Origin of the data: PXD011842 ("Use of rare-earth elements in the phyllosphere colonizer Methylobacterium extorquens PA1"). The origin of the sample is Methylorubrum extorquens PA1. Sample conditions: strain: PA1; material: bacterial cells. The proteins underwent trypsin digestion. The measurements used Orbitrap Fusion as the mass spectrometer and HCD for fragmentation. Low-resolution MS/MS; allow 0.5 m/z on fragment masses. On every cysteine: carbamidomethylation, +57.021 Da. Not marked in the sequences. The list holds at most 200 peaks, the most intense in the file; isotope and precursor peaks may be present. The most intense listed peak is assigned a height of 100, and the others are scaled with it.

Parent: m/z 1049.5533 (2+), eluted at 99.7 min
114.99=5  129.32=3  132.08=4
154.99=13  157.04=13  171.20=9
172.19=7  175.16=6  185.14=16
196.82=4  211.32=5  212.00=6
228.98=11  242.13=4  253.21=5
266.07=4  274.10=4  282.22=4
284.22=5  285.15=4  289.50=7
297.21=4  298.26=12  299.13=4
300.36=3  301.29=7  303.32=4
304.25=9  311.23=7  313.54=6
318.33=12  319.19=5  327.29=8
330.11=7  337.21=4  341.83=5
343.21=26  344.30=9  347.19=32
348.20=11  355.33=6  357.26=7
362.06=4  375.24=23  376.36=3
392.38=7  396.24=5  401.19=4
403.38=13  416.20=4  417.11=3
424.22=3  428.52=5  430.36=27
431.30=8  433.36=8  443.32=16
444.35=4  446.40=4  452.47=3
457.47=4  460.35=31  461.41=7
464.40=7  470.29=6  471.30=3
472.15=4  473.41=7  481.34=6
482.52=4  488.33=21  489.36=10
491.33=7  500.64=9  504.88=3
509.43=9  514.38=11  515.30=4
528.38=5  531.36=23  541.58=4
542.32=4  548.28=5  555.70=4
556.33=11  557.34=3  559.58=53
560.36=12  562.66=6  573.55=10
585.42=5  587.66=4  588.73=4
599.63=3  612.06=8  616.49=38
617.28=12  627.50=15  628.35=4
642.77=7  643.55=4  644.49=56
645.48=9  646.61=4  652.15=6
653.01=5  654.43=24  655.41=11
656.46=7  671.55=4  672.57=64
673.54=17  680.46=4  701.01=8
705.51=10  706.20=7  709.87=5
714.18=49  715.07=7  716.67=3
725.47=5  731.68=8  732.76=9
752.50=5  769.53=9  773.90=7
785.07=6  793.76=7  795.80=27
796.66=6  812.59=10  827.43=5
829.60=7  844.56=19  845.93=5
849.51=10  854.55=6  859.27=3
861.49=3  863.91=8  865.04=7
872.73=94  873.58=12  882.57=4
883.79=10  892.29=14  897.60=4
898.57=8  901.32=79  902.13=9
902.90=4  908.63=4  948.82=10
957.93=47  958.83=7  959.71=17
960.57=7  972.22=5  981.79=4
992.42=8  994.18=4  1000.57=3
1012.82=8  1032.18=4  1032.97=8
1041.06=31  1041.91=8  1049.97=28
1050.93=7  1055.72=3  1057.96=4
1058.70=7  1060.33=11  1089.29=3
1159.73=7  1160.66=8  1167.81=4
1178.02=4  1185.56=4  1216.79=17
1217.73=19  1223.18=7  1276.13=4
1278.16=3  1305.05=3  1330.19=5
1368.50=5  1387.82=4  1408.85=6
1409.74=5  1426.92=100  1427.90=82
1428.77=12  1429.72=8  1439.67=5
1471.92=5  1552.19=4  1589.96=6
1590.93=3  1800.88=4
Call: IAIGPGYPLGTVDLDWSPAR
Confidence: 0.99
PTMs: none; Theoretical neutral mass: 2097.0895 Da; Bond coverage: 15 of 19; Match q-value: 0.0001; Protein match: Fructose-1,6-bisphosphatase (glpX, A0A1S1NZH6); Location: 135-154; Organism: Methylorubrum extorquens; Order not shown by the fragments: I1-A2, S17-R20
Fragment matches: b3+ (298.26), b4+ (355.33), y4+ (430.36), y4+ isotope (431.30), b5+ (452.47), b6+ (509.43), y5+ (616.49), a7+ (644.49), b7+ (672.57), b7+ isotope (673.54), y13++ (714.18), y6+ (731.68), b8+ (769.53), y14++ (795.80), y7+ (844.56), y16++ (872.73), y17-H2O++ (892.29), y17++ (901.32), y18-H2O++ (948.82), y18++ (957.93), y8+ (959.71), y8+ isotope (960.57), y9+ (1058.70), y10+ (1159.73), y11+ (1216.79), y13-H2O+ (1408.85), y13-H2O+ isotope (1409.74), y13+ (1426.92), y13+ isotope (1427.90), y14+ (1589.96), y14+ isotope (1590.93)